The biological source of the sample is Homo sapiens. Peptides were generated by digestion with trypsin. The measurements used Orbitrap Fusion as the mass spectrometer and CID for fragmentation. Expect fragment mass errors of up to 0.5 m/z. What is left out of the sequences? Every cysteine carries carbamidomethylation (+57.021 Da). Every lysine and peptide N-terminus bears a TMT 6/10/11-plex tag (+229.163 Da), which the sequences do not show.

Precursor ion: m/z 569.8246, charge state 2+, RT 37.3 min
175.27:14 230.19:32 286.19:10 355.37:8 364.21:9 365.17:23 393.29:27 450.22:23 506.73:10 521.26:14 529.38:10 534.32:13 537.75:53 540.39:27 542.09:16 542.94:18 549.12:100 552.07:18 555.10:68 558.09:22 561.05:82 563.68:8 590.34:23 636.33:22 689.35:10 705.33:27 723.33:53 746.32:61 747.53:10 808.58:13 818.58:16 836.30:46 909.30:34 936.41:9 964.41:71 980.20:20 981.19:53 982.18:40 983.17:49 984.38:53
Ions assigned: y1 +R 175.27, y5 590.34, y6 +V 689.35, y7 +G 746.32, b1 +Y 393.29, b2 +G 450.22, b3 +V 549.12, b4 +S 636.33, b5 +S 723.33, b6 +L 836.30, b7 +Q 964.41, y2-NH3 286.19, b5-H2O 705.33, a1 365.17, a3 521.26, prec-H2O^2 561.05
Possible identities:
1. YGVSSLQR 0.99
Modifications: only the fixed ones
Bond coverage: 7 of 7
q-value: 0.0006
Protein: BTB/POZ domain-containing protein 17 (BTBD17, A6NE02)
Organism: Homo sapiens
Observed mass: 1137.635 Da
Order taken from the database: none